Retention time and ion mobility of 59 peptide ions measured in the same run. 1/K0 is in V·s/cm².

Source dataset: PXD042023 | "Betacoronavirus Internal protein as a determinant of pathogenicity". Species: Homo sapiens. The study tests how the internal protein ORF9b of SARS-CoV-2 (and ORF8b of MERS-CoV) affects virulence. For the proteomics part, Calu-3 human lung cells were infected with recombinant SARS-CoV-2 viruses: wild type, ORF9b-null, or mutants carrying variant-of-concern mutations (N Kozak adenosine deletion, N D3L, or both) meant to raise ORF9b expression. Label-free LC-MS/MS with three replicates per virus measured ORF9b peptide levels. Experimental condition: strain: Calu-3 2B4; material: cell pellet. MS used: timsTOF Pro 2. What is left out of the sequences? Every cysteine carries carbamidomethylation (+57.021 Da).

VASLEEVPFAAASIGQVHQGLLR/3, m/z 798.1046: 46.3 min, 1/K0 1.124
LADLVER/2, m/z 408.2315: 21.3 min, 1/K0 0.769
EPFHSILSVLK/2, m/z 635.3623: 42.0 min, 1/K0 0.962
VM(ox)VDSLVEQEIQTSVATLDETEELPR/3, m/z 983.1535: 55.9 min, 1/K0 1.026
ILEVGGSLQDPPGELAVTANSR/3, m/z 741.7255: 41.8 min, 1/K0 1.028
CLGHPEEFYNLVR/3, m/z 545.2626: 36.4 min, 1/K0 0.858
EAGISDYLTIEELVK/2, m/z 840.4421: 49.7 min, 1/K0 1.114
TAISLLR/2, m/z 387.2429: 28.2 min, 1/K0 0.764
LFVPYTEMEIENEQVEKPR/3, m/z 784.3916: 40.7 min, 1/K0 1.017
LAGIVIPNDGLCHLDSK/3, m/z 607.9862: 39.7 min, 1/K0 0.856
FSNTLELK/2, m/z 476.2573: 26.5 min, 1/K0 0.818
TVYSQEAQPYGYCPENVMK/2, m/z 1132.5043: 35.2 min, 1/K0 1.207
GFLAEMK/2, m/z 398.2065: 27.4 min, 1/K0 0.771
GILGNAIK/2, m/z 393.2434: 25.0 min, 1/K0 0.748
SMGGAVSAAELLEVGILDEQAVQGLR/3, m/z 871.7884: 55.4 min, 1/K0 1.099
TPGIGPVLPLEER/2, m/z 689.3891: 40.8 min, 1/K0 0.992
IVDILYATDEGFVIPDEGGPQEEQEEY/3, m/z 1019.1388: 54.3 min, 1/K0 1.036
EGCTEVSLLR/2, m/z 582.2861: 28.3 min, 1/K0 0.885
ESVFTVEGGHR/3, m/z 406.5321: 19.2 min, 1/K0 0.744
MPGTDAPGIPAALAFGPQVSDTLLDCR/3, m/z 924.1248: 52.6 min, 1/K0 1.137
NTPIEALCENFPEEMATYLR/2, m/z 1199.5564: 52.5 min, 1/K0 1.268
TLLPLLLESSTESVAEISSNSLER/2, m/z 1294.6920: 54.6 min, 1/K0 1.361
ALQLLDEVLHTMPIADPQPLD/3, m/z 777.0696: 56.6 min, 1/K0 0.952
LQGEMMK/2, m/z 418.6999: 13.5 min, 1/K0 0.758
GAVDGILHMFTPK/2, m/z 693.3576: 27.4 min, 1/K0 0.963
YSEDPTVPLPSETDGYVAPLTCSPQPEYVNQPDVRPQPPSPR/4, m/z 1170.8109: 43.9 min, 1/K0 1.142
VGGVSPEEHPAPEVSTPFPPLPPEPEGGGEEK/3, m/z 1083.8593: 40.8 min, 1/K0 1.083
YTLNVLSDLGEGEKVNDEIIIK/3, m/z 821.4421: 47.0 min, 1/K0 1.048
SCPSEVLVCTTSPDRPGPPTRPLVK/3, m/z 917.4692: 31.2 min, 1/K0 1.054
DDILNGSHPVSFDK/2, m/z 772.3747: 31.3 min, 1/K0 1.061
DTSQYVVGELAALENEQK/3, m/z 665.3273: 46.8 min, 1/K0 0.963
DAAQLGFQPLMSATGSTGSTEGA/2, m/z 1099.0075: 48.2 min, 1/K0 1.165
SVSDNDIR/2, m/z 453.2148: 10.7 min, 1/K0 0.792
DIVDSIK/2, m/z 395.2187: 26.4 min, 1/K0 0.764
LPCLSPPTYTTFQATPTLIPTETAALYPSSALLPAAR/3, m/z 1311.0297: 54.8 min, 1/K0 1.195
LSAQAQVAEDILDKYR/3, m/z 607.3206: 40.3 min, 1/K0 0.888
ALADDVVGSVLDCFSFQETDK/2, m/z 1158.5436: 53.6 min, 1/K0 1.267
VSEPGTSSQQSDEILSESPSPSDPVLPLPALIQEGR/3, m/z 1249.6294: 51.8 min, 1/K0 1.136
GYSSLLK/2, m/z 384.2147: 22.0 min, 1/K0 0.744
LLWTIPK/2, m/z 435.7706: 39.6 min, 1/K0 0.795
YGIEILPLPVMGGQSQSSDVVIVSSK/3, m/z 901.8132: 52.8 min, 1/K0 1.069
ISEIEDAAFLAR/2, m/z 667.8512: 39.2 min, 1/K0 0.958
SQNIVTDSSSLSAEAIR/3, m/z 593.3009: 35.0 min, 1/K0 0.890
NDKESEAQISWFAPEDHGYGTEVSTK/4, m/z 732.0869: 36.6 min, 1/K0 0.958
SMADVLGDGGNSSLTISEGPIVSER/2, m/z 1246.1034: 44.8 min, 1/K0 1.304
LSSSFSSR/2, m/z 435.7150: 12.4 min, 1/K0 0.775
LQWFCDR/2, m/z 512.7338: 32.9 min, 1/K0 0.840
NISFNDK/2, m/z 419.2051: 16.0 min, 1/K0 0.761
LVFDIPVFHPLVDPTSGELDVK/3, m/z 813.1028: 53.2 min, 1/K0 0.975
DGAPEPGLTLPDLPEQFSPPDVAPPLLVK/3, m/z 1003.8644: 55.4 min, 1/K0 1.008
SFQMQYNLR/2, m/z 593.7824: 31.5 min, 1/K0 0.903
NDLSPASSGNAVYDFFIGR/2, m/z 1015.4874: 49.7 min, 1/K0 1.185
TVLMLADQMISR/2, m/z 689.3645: 43.6 min, 1/K0 0.998
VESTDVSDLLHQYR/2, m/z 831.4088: 36.3 min, 1/K0 1.076
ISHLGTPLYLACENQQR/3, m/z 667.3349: 32.1 min, 1/K0 0.859
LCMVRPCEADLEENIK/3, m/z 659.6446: 34.0 min, 1/K0 0.934
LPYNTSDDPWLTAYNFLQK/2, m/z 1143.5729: 52.0 min, 1/K0 1.259
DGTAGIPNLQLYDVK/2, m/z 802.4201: 43.5 min, 1/K0 1.061
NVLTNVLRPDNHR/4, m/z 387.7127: 25.7 min, 1/K0 0.731